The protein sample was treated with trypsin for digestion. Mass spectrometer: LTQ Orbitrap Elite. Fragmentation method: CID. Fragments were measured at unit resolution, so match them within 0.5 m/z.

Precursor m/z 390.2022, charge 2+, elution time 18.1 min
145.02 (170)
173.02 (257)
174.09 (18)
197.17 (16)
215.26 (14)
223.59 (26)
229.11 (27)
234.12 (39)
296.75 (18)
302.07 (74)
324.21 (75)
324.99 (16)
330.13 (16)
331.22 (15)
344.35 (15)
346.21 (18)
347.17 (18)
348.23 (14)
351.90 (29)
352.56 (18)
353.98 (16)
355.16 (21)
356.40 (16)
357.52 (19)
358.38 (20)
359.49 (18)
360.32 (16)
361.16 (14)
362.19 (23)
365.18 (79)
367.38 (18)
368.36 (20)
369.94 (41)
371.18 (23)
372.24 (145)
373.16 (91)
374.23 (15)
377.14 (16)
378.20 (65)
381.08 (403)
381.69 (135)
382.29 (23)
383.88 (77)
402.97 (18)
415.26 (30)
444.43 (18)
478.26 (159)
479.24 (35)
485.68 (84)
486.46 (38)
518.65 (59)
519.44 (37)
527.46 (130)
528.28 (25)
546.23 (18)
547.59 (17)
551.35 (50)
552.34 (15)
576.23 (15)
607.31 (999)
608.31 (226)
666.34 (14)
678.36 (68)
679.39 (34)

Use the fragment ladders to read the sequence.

From precursor m/z 390.2022 and charge 2+, the neutral mass comes to 778.390 Da.

We read the y series from the C-terminus, starting from water plus a proton (19.018):
y2 234.12: +215.10 = a gap that could be K/Q + S, or N + T
y3 365.18: +131.06 = M
y4 478.26: +113.08 = L/I
y5 607.31: +129.05 = E
y6 678.36: +71.05 = A
How far from the last y ion to MH+? 101.04 = T

b ladder (N-terminus first), start = proton (1.007):
b2 173.02: +172.01 = a gap that could be A + T, or D + G
b3 302.07: +129.05 = E
b4 415.26: +113.19 = L/I
Going from the last b ion to the whole peptide (MH+ minus water): 346.13 = an open gap

These singly charged ions give only part of the sequence: TAELM{215.10}. L = Leu or Ile.

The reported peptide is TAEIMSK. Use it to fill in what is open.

Gap 215.10 -> SK (215.127)
Peptide mass: 778.389 Da (calculated).

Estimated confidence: 0.99
Explained peaks: 234.12 y2; 365.18 y3; 478.26 y4; 607.31 y5; 678.36 y6; 173.02 b2; 302.07 b3; 415.26 b4; 145.02 a2; 381.08 precursor-H2O 2+; 479.24 y4 isotope; 608.31 y5 isotope; 679.39 y6 isotope